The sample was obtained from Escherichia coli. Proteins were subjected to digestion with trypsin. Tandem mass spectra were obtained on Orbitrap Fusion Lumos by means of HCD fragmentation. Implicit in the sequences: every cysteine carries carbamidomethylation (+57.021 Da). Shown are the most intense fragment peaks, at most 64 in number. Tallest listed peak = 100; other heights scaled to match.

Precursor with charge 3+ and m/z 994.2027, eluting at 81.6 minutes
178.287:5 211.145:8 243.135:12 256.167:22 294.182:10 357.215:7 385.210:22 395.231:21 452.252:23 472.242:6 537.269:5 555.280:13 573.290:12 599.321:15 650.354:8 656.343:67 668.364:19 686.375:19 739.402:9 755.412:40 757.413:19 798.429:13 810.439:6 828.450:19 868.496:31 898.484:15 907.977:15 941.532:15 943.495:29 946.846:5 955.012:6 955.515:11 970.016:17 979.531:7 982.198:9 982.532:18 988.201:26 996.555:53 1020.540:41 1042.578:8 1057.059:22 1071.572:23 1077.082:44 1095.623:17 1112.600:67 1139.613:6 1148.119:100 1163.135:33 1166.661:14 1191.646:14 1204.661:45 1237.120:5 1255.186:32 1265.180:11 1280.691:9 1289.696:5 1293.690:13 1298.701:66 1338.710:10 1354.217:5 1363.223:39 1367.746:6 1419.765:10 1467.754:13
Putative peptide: AALESTLAAITE(me)SLKEGDAVQLVGFGTFK
Estimated confidence: 90%
Mods: methylation on E12
Formula: C134H218N32O44
Calculated monoisotopic mass: 2979.5805 Da
Share of listed intensity explained: 92%
Cleavages seen: 24 of 28
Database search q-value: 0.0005
Taxon: Escherichia coli
Residues the ladder does not order: S13-L14, G17-D18, F28-K29
Fragment matches: [(243.135, "int LE"), (256.167, "b3"), (294.182, "y2"), (357.215, "a4"), (385.210, "b4"), (395.231, "y3"), (452.252, "y4"), (472.242, "b5"), (555.280, "b6-H2O"), (573.290, "b6"), (599.321, "y5"), (656.343, "y6"), (668.364, "b7-H2O"), (686.375, "b7"), (739.402, "b8-H2O"), (755.412, "y7"), (757.413, "b8"), (798.429, "y15++"), (810.439, "b9-H2O"), (828.450, "b9"), (868.496, "y8"), (898.484, "y17++"), (907.977, "b18++"), (941.532, "b10"), (943.495, "b19++"), (946.846, "y27+++"), (970.016, "y18++"), (979.531, "y9-NH3"), (988.201, "parent-H2O+++"), (996.555, "y9"), (1020.540, "y19++"), (1042.578, "b11"), (1057.059, "b21++"), (1077.082, "y20++"), (1095.623, "y10"), (1112.600, "y21++"), (1139.613, "y22-NH3++"), (1148.119, "y22++"), (1163.135, "b23++"), (1166.661, "y11"), (1191.646, "b24++"), (1204.661, "y23++"), (1255.186, "y24++"), (1265.180, "b25++"), (1289.696, "y25-H2O++"), (1293.690, "b26++"), (1298.701, "y25++"), (1338.710, "y13"), (1354.217, "y26-H2O++"), (1363.223, "y26++"), (1367.746, "b14-H2O"), (1419.765, "y27++"), (1467.754, "y14")]